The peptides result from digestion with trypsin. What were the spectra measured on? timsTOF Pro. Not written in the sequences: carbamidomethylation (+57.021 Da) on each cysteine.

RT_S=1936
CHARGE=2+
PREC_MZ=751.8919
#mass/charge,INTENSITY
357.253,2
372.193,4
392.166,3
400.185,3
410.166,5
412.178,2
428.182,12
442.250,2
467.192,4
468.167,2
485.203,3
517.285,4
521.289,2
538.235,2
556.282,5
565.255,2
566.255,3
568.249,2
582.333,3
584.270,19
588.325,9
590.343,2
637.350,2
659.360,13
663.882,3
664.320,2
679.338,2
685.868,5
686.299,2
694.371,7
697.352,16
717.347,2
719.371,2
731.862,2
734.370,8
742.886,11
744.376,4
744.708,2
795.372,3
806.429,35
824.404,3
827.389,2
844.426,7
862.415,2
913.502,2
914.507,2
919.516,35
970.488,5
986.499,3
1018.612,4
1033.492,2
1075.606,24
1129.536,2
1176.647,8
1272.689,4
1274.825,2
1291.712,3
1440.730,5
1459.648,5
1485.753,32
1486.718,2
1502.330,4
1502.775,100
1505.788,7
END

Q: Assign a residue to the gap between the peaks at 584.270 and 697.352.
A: The gap amounts to 113.082; the matching residue is leucine or isoleucine (L/I) at residue mass 113.084.

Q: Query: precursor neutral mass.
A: Take the m/z, subtract 1.00728, multiply what remains by 2, and you get 1501.769 Da.

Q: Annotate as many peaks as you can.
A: 357.253 [y3 +PIK]; 517.285 [y4 +C]; 588.325 [y5 +A]; 659.360 [y6 +A]; 806.429 [y7 +F]; 919.516 [y8 +L]; 1075.606 [y10 +GV]; 1176.647 [y11 +T]; 428.182 [b4]; 485.203 [b5 +G]; 584.270 [b6 +V]; 697.352 [b7 +L]; 844.426 [b8 +F]; 986.499 [b10 +AA]; 1272.689 [y12-H2O]; 685.868 [y13-NH3++]; 410.166 [b4-H2O]; 467.192 [b5-H2O]; 566.255 [b6-H2O]; 400.185 [a4]; 742.886 [parent-H2O++]; 1502.775 [parent]; 372.193 [int NTGV]; 582.333 [int PNTGVL]

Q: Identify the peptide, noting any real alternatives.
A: DPNTGVLFAACPIK [confident, 99%]

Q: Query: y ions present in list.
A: y3, y4, y5, y6, y7, y8, y10 and y11.

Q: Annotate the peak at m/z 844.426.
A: That's b8 at m/z 844.426, in other words the first 8 residues (DPNTGVLF), charge 1+.

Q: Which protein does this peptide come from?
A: NECAP PHear domain-containing protein (L914_11242, W2GJZ6), residues 60 to 73; the same sequence is also encoded elsewhere (other genes: 2).